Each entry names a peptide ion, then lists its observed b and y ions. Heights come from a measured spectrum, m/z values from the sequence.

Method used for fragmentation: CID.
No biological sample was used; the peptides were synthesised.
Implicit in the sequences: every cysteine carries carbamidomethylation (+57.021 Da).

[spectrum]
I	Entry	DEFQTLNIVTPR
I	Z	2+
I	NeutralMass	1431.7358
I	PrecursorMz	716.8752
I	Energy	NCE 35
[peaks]
245.08 = 1 (b2);
272.17 = 18 (y2);
350.21 = 1 (y6²⁺);
373.22 = 86 (y3);
392.15 = 2 (b3);
457.28 = 1 (y8²⁺);
472.29 = 12 (y4);
520.20 = 2 (b4);
521.31 = 1 (y9²⁺);
585.37 = 10 (y5);
594.84 = 7 (y10²⁺);
621.25 = 3 (b5);
659.36 = 1 (y11²⁺);
699.41 = 29 (y6);
734.34 = 5 (b6);
812.50 = 6 (y7);
848.38 = 3 (b7);
913.55 = 10 (y8);
961.46 = 11 (b8);
1041.61 = 4 (y9);
1060.53 = 100 (b9);
1161.58 = 29 (b10);
1188.67 = 1 (y10);
1258.63 = 1 (b11);
1317.72 = 1 (y11)

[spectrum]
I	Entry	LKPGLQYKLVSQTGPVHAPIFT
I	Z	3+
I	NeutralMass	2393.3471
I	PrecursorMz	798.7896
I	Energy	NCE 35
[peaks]
242.19 = 3 (b2);
255.18 = 1 (b5²⁺);
267.13 = 1 (y2);
319.21 = 1 (b6²⁺);
339.24 = 1 (b3);
343.19 = 1 (y6²⁺);
380.22 = 1 (y3);
396.26 = 1 (b4);
441.25 = 1 (y8²⁺);
477.27 = 3 (y4);
509.34 = 1 (b5);
520.28 = 1 (y10²⁺);
521.33 = 1 (b9²⁺);
548.31 = 2 (y5);
570.86 = 2 (b10²⁺);
584.31 = 1 (y11²⁺);
614.38 = 1 (b11²⁺);
637.40 = 1 (b6);
677.36 = 1 (y13²⁺);
685.37 = 3 (y6);
728.93 = 6 (b13²⁺);
733.90 = 1 (y14²⁺);
757.44 = 4 (b14²⁺);
784.44 = 3 (y7);
800.47 = 1 (b7);
805.97 = 1 (b15²⁺);
855.50 = 2 (b16²⁺);
879.48 = 2 (y16²⁺);
881.49 = 5 (y8);
924.03 = 3 (b17²⁺);
928.56 = 2 (b8);
938.51 = 5 (y9);
943.51 = 1 (y17²⁺);
959.55 = 15 (b18²⁺);
1000.05 = 1 (y18²⁺);
1008.08 = 1 (b19²⁺);
1028.56 = 1 (y19²⁺);
1039.56 = 3 (y10);
1041.65 = 1 (b9);
1064.62 = 18 (b20²⁺);
1077.09 = 100 (y20²⁺);
1138.15 = 10 (b21²⁺);
1140.71 = 1 (b10);
1167.62 = 1 (y11);
1227.75 = 1 (b11);
1254.65 = 3 (y12);
1353.72 = 1 (y13);
1355.80 = 1 (b12);
1456.85 = 1 (b13);
1466.80 = 1 (y14);
1594.90 = 1 (y15);
1709.99 = 1 (b16);
1757.96 = 1 (y16)

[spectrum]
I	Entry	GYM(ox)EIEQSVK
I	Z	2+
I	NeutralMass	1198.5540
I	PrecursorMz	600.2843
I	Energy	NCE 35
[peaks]
221.09 = 2 (b2);
246.18 = 3 (y2);
333.21 = 18 (y3);
352.20 = 1 (y6²⁺);
368.13 = 9 (b3);
461.27 = 20 (y4);
490.24 = 100 (y8²⁺);
497.17 = 14 (b4);
571.77 = 4 (y9²⁺);
590.31 = 76 (y5);
610.25 = 13 (b5);
703.40 = 20 (y6);
739.30 = 14 (b6);
832.44 = 44 (y7);
867.36 = 15 (b7);
954.39 = 5 (b8);
979.48 = 18 (y8);
1053.46 = 13 (b9)

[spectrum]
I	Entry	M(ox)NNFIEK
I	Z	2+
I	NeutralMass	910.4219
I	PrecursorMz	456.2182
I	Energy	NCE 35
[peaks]
147.11 = 48 (y1);
262.09 = 40 (b2);
276.16 = 100 (y2);
325.68 = 1 (y5²⁺);
376.13 = 18 (b3);
382.70 = 2 (y6²⁺);
389.24 = 49 (y3);
523.20 = 46 (b4);
536.31 = 55 (y4);
636.28 = 42 (b5);
650.35 = 96 (y5);
764.39 = 34 (y6);
765.32 = 57 (b6)

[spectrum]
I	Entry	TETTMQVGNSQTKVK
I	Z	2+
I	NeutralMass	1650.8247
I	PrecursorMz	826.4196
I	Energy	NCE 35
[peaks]
231.10 = 1 (b2);
246.18 = 2 (y2);
332.15 = 2 (b3);
374.28 = 4 (y3);
431.24 = 1 (y8²⁺);
433.19 = 2 (b4);
475.32 = 6 (y4);
480.78 = 1 (y9²⁺);
564.23 = 4 (b5);
603.38 = 5 (y5);
610.33 = 7 (y11²⁺);
660.85 = 16 (y12²⁺);
690.41 = 15 (y6);
692.29 = 6 (b6);
703.83 = 4 (b13²⁺);
711.37 = 58 (y13²⁺);
753.37 = 5 (b14²⁺);
775.90 = 4 (y14²⁺);
791.36 = 14 (b7);
804.46 = 31 (y7);
848.38 = 1 (b8);
861.48 = 100 (y8);
960.55 = 57 (y9);
962.42 = 4 (b9);
1049.46 = 3 (b10);
1088.61 = 34 (y10);
1177.52 = 2 (b11);
1219.65 = 17 (y11);
1278.56 = 3 (b12);
1320.69 = 6 (y12);
1406.66 = 3 (b13);
1421.74 = 4 (y13);
1505.73 = 12 (b14)